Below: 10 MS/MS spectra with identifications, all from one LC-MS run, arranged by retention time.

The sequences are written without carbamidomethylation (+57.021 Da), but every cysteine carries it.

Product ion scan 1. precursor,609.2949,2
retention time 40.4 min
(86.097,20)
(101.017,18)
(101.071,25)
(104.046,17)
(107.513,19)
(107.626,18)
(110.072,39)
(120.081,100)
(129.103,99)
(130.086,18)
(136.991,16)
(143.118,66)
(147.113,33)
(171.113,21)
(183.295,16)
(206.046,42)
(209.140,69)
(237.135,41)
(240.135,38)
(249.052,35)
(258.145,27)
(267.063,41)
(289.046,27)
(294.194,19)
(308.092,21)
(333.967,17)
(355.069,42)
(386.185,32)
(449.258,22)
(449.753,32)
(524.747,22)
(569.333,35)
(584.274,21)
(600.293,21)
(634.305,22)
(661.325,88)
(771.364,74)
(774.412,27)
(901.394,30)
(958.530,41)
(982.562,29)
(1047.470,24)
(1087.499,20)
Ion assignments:
* 147.113 = y_1
* 634.305 = y_5
* 771.364 = y_6
* 386.185 = y_6 2+
* 1047.470 = y_8
* 171.113 = b_2
* 129.103 = y_1-H2O
* 130.086 = y_1-NH3
* 258.145 = y_2-NH3
* 143.118 = a_2
* 600.293 = precursor-H2O 2+
* 86.097 = immonium L/I
* 101.071 = immonium Q
* 110.072 = immonium H
* 120.081 = immonium F
Candidate: GIFEHTEEQK - 90%

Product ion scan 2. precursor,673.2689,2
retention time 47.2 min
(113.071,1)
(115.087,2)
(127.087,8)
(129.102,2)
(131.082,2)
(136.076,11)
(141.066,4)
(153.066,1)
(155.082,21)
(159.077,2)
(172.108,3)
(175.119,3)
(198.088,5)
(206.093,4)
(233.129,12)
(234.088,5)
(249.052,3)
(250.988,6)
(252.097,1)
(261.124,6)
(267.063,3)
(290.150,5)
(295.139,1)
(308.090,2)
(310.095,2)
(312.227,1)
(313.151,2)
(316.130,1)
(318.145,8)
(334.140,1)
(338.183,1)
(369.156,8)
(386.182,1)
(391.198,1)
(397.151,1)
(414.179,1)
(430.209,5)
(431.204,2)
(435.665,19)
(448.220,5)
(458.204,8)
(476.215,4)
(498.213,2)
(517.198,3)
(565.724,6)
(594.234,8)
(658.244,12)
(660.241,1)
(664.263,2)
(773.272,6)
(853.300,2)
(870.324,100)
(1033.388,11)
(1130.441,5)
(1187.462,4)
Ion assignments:
* 175.119 = y_1
* 338.183 = y_2
* 498.213 = y_3
* 658.244 = y_4
* 773.272 = y_5
* 870.324 = y_6
* 435.665 = y_6 2+
* 1033.388 = y_7
* 517.198 = y_7 2+
* 1130.441 = y_8
* 565.724 = y_8 2+
* 1187.462 = y_9
* 594.234 = y_9 2+
* 159.077 = b_2
* 313.151 = b_4
* 476.215 = b_5
* 853.300 = y_6-NH3
* 141.066 = b_2-H2O
* 198.088 = b_3-H2O
* 295.139 = b_4-H2O
* 458.204 = b_5-H2O
* 131.082 = a_2
* 448.220 = a_5
* 664.263 = precursor-H2O 2+
* 127.087 = internal GP-CO
* 155.082 = internal GP
* 233.129 = internal PY-CO
* 261.124 = internal PY
* 318.145 = internal GPY
* 136.076 = immonium Y
Candidate: GTGPYPDCCYR - 99%

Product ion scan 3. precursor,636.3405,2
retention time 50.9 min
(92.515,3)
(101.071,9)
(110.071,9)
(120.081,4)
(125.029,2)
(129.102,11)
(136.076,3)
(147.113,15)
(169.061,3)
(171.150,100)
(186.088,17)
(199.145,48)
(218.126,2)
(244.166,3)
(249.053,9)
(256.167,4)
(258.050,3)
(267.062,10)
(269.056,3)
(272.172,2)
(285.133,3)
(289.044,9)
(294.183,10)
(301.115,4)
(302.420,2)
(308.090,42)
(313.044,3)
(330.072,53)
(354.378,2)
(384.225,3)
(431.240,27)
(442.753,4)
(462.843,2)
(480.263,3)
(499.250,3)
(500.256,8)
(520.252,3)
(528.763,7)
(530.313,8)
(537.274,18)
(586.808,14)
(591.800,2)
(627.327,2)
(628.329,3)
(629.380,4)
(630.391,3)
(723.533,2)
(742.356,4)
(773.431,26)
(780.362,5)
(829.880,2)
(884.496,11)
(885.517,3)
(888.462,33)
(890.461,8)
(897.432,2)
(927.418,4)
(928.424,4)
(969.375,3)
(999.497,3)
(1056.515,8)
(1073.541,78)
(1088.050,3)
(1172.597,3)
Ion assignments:
* 147.113 = y_1
* 294.183 = y_2
* 431.240 = y_3
* 530.313 = y_4
* 629.380 = y_5
* 773.431 = y_7
* 888.462 = y_8
* 1073.541 = y_10
* 537.274 = y_10 2+
* 1172.597 = y_11
* 586.808 = y_11 2+
* 199.145 = b_2
* 256.167 = b_3
* 384.225 = b_4
* 499.250 = b_5
* 129.102 = y_1-H2O
* 999.497 = y_9-NH3
* 500.256 = y_9-NH3 2+
* 1056.515 = y_10-NH3
* 528.763 = y_10-NH3 2+
* 171.150 = a_2
* 186.088 = internal GQ
* 301.115 = internal GQD
* 101.071 = immonium Q
* 110.071 = immonium H
* 120.081 = immonium F
Candidate: VVGQDGSVVHFK - 99%

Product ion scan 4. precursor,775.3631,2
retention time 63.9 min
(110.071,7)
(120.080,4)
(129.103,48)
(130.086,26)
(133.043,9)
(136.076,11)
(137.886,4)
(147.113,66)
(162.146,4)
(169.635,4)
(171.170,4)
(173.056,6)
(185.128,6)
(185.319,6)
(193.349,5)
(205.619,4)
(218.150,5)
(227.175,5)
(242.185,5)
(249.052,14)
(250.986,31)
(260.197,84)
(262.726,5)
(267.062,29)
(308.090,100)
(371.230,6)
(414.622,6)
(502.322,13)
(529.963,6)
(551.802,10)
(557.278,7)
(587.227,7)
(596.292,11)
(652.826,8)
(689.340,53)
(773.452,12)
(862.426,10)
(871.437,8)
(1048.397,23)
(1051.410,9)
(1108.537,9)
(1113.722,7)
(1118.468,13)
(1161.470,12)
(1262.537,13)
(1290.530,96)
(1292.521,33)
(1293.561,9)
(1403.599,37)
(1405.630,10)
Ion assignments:
* 147.113 = y_1
* 260.197 = y_2
* 502.322 = y_4
* 773.452 = y_6
* 551.802 = y_9 2+
* 689.340 = y_11 2+
* 173.056 = b_2
* 1048.397 = b_9
* 1161.470 = b_10
* 1290.530 = b_11
* 1403.599 = b_12
* 129.103 = y_1-H2O
* 130.086 = y_1-NH3
* 242.185 = y_2-H2O
* 371.230 = y_3-H2O
* 871.437 = y_7-NH3
* 1262.537 = a_11
* 133.043 = immonium C(cam)
Candidate: GDCDTLDRDLELK - 99%

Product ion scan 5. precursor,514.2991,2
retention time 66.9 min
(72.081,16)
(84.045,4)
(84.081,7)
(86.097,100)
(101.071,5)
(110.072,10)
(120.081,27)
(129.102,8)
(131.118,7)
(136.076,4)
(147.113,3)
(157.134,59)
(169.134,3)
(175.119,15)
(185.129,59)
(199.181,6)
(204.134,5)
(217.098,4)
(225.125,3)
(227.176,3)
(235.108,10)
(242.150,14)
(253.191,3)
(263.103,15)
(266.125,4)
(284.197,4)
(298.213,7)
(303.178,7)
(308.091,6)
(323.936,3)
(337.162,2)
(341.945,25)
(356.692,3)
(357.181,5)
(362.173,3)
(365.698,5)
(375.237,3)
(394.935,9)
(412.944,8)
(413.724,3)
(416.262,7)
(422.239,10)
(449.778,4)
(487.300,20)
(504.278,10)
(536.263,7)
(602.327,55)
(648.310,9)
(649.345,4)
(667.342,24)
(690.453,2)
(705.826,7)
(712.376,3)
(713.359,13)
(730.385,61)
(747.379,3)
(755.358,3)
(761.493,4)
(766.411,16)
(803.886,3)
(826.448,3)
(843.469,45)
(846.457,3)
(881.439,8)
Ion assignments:
* 175.119 = y_1
* 303.178 = y_2
* 416.262 = y_3
* 487.300 = y_4
* 602.327 = y_5
* 730.385 = y_6
* 365.698 = y_6 2+
* 843.469 = y_7
* 422.239 = y_7 2+
* 185.129 = b_2
* 298.213 = b_3
* 712.376 = y_6-H2O
* 713.359 = y_6-NH3
* 356.692 = y_6-H2O 2+
* 357.181 = y_6-NH3 2+
* 826.448 = y_7-NH3
* 413.724 = y_7-NH3 2+
* 157.134 = a_2
* 199.181 = internal LL-CO
* 227.176 = internal LL
* 242.150 = internal LQ
* 84.045 = immonium Q-NH3
* 86.097 = immonium L/I
* 101.071 = immonium Q
Candidate: ALLQDALQR - 99%

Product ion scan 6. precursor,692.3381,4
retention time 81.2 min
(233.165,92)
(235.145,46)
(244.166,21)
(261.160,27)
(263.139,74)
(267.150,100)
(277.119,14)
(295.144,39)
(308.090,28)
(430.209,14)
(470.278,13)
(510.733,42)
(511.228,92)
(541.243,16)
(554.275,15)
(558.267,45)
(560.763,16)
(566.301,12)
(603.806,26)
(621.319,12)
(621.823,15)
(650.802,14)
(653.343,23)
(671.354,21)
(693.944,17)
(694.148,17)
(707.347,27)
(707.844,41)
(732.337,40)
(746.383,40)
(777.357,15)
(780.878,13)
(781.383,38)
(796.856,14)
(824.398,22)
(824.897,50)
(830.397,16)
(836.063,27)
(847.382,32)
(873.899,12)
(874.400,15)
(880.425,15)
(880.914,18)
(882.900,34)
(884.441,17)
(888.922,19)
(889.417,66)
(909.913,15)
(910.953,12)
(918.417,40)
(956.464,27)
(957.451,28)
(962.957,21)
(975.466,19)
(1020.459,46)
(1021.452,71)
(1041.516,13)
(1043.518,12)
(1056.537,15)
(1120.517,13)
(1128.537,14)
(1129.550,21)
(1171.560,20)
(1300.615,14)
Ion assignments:
* 1056.537 = y_9
* 1171.560 = y_10
* 650.802 = y_11 2+
* 732.337 = y_12 2+
* 796.856 = y_13 2+
* 847.382 = y_14 2+
* 882.900 = y_15 2+
* 918.417 = y_16 2+
* 836.063 = y_22 3+
* 261.160 = b_2
* 873.899 = y_15-H2O 2+
* 909.913 = y_16-NH3 2+
* 233.165 = a_2
* 430.209 = internal PAFN
* 558.267 = internal PAFNQ
* 671.354 = internal PAFNQL
* 874.400 = y_15-H2O 2+ 13C
Candidate: FIPAFNQLAATEYEDDDIKDVHSK - 90%

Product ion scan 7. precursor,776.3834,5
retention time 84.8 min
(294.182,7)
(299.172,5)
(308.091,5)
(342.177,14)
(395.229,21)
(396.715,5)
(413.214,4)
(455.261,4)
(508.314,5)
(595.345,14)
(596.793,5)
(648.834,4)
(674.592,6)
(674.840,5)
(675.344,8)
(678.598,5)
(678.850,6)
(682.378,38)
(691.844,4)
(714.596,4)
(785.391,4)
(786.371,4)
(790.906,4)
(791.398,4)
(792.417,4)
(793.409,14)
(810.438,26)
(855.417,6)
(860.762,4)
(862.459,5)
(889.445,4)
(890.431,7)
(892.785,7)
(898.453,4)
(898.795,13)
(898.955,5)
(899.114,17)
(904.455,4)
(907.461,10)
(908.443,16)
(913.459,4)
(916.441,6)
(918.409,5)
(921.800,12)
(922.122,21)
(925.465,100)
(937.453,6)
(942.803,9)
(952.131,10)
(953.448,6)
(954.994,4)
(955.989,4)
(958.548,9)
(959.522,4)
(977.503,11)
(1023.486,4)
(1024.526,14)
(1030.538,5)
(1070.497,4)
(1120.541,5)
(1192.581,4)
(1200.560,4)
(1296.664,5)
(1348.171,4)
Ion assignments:
* 294.182 = y_2
* 395.229 = y_3
* 508.314 = y_4
* 595.345 = y_5
* 682.378 = y_6
* 810.438 = y_7
* 925.465 = y_8
* 1024.526 = y_9
* 342.177 = b_3
* 455.261 = b_4
* 790.906 = b_14 2+
* 898.453 = b_16 2+
* 954.994 = b_17 2+
* 860.762 = b_23 3+
* 952.131 = b_25 3+
* 1023.486 = b_27 3+
* 792.417 = y_7-H2O
* 793.409 = y_7-NH3
* 396.715 = y_7-H2O 2+
* 907.461 = y_8-H2O
* 908.443 = y_8-NH3
* 889.445 = b_16-H2O 2+
* 299.172 = internal NLA
* 413.214 = internal NNLA
* 898.955 = b_16 2+ 13C
Candidate: LNNLAVFHEGKDIESQLNLHYGSNCVDQSSITFK - 90%

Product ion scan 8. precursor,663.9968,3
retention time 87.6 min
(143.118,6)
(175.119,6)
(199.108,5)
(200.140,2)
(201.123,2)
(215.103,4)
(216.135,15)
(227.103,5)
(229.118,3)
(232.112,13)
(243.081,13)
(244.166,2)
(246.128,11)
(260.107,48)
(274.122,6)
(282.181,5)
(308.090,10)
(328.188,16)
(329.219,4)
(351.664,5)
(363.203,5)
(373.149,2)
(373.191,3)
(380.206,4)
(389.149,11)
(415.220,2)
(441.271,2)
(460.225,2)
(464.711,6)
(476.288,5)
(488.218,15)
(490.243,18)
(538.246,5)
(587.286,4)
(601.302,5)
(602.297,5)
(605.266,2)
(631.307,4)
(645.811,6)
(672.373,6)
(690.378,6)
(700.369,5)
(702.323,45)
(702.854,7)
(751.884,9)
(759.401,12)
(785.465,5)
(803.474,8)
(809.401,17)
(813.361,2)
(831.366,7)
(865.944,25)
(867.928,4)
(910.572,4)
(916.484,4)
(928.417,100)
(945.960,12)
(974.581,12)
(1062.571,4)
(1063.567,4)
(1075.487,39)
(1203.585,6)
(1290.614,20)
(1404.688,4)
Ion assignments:
* 175.119 = y_1
* 490.243 = y_3
* 605.266 = y_4
* 702.323 = y_5
* 351.664 = y_5 2+
* 831.366 = y_6
* 928.417 = y_7
* 464.711 = y_7 2+
* 1075.487 = y_8
* 538.246 = y_8 2+
* 1203.585 = y_9
* 602.297 = y_9 2+
* 1290.614 = y_10
* 645.811 = y_10 2+
* 751.884 = y_12 2+
* 809.401 = y_13 2+
* 865.944 = y_14 2+
* 945.960 = y_15 2+
* 260.107 = b_2
* 373.191 = b_3
* 488.218 = b_4
* 587.286 = b_5
* 700.369 = b_6
* 1062.571 = b_9
* 813.361 = y_6-H2O
* 232.112 = a_2
* 460.225 = a_4
* 672.373 = a_6
* 199.108 = internal PE-CO
* 201.123 = internal IS
* 215.103 = internal DV
* 216.135 = internal SK
* 227.103 = internal PE
* 229.118 = internal LD
* 246.128 = internal CL-CO
* 274.122 = internal CL
* 328.188 = internal LDV
* 329.219 = internal ISK
* 363.203 = internal SKF
* 389.149 = internal CLD
* 415.220 = internal DVIS
* 441.271 = internal LDVI
* 476.288 = internal ISKF
* 1063.567 = b_9 13C
Candidate: VCLDVISKFPEPDWER - 99%

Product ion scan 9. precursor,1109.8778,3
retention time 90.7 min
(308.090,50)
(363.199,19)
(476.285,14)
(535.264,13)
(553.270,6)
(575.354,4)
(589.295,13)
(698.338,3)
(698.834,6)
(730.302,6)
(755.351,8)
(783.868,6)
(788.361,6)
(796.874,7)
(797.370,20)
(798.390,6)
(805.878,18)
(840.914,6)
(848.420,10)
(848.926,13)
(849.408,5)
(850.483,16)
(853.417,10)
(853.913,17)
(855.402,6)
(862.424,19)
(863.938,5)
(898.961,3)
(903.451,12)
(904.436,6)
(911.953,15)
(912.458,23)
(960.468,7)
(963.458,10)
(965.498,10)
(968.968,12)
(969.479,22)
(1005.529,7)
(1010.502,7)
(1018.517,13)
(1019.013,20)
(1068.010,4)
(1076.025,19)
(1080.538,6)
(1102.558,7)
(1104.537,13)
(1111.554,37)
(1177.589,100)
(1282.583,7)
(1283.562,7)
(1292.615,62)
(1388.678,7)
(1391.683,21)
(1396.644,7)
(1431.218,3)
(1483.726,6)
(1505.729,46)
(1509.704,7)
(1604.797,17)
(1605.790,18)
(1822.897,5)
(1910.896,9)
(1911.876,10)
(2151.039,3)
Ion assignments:
* 363.199 = y_3
* 476.285 = y_4
* 575.354 = y_5
* 850.483 = y_7
* 965.498 = y_8
* 1080.538 = y_9
* 1177.589 = y_10
* 589.295 = y_10 2+
* 1292.615 = y_11
* 1391.683 = y_12
* 1505.729 = y_13
* 1604.797 = y_14
* 553.270 = b_5
* 848.420 = b_8
* 963.458 = b_9
* 1282.583 = b_12
* 698.338 = b_13 2+
* 1509.704 = b_14
* 755.351 = b_14 2+
* 805.878 = b_15 2+
* 862.424 = b_16 2+
* 1822.897 = b_17
* 911.953 = b_17 2+
* 968.968 = b_18 2+
* 1018.517 = b_19 2+
* 2151.039 = b_20
* 1076.025 = b_20 2+
* 535.264 = b_5-H2O
* 796.874 = b_15-H2O 2+
* 797.370 = b_15-NH3 2+
* 853.417 = b_16-H2O 2+
* 853.913 = b_16-NH3 2+
* 903.451 = b_17-NH3 2+
* 960.468 = b_18-NH3 2+
* 698.834 = b_13 2+ 13C
* 912.458 = b_17 2+ 13C
* 1019.013 = b_19 2+ 13C
* 1605.790 = y_14 13C
Candidate: ATDKHPPTDFGDLNTLVNVDPDDQFVISTR - 99%

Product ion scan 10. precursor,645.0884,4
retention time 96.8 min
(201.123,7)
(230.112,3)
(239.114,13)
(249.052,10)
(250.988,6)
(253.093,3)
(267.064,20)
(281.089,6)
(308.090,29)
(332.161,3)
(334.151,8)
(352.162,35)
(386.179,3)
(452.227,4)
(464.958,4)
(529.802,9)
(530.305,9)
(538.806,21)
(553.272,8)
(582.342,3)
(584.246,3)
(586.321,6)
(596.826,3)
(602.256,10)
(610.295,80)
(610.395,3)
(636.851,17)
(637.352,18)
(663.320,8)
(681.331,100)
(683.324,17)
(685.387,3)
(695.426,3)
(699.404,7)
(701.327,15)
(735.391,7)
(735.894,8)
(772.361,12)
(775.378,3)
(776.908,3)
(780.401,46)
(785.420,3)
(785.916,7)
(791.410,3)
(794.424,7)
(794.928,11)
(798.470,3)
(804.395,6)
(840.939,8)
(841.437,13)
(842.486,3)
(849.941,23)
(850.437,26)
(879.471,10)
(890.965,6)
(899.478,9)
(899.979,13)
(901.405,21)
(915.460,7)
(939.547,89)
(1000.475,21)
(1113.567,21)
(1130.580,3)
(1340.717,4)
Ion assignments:
* 452.227 = y_3
* 553.272 = y_4
* 610.295 = y_5
* 681.331 = y_6
* 780.401 = y_7
* 879.471 = y_8
* 239.114 = b_2
* 386.179 = b_3
* 602.256 = b_5
* 701.327 = b_6
* 772.361 = b_7
* 901.405 = b_8
* 1000.475 = b_9
* 1113.567 = b_10
* 1340.717 = b_12
* 735.391 = b_13 2+
* 785.916 = b_14 2+
* 849.941 = b_15 2+
* 899.478 = b_16 2+
* 663.320 = y_6-H2O
* 332.161 = y_6-H2O 2+
* 584.246 = b_5-H2O
* 683.324 = b_6-H2O
* 776.908 = b_14-H2O 2+
* 840.939 = b_15-H2O 2+
* 841.437 = b_15-NH3 2+
* 890.965 = b_16-NH3 2+
* 201.123 = internal TV
* 230.112 = internal TQ
* 735.894 = b_13 2+ 13C
* 850.437 = b_15 2+ 13C
* 899.979 = b_16 2+ 13C
Candidate: THFDTVAEVLKVETQVVAGTNYR - 99%
Probable co-eluting peptide: VDHPFLFFIR (2+), giving b_3 352.162, y_4 582.342, y_5 695.426, y_7 939.547

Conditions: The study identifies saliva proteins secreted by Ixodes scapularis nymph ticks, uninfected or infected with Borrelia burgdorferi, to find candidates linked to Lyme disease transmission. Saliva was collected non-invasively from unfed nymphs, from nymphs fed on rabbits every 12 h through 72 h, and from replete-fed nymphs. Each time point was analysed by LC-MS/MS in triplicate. Sample details: organism: Ixodes scapularis; material: saliva. Proteins were subjected to digestion with trypsin. MS/MS acquired on Q Exactive.